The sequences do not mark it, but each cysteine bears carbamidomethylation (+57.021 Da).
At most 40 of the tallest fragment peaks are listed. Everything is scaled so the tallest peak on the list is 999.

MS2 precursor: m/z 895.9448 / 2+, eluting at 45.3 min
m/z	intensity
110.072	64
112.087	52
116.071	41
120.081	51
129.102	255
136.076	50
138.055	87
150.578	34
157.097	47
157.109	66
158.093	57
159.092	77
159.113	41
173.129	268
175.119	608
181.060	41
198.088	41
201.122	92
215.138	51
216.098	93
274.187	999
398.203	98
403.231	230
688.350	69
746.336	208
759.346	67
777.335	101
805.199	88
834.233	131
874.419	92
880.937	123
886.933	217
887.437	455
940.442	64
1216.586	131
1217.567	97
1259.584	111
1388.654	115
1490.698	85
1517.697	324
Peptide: none found
Measured neutral mass: 1789.875 Da

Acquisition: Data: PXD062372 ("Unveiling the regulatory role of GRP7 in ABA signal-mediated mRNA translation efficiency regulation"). Sample species: Arabidopsis thaliana. The study examines how abscisic acid signalling regulates mRNA translation efficiency in Arabidopsis through the RNA-binding proteins GRP7 and GRP8. In this proteomics part, FLAG-tagged ribosomal protein eL18 was immunoprecipitated from transgenic seedlings to identify ribosome-associated proteins, with wild-type Col-0 seedlings as the negative control. Sample details: material: seedlings, 3 days old; strain: Col-0; genotype: pACTIN2::FLAG-eL18y transgenic; extract: anti-FLAG immunoprecipitate; method: in-gel digest, nanoLC-MS/MS Q Exactive. The proteins had been digested by trypsin. The fragments were produced by HCD.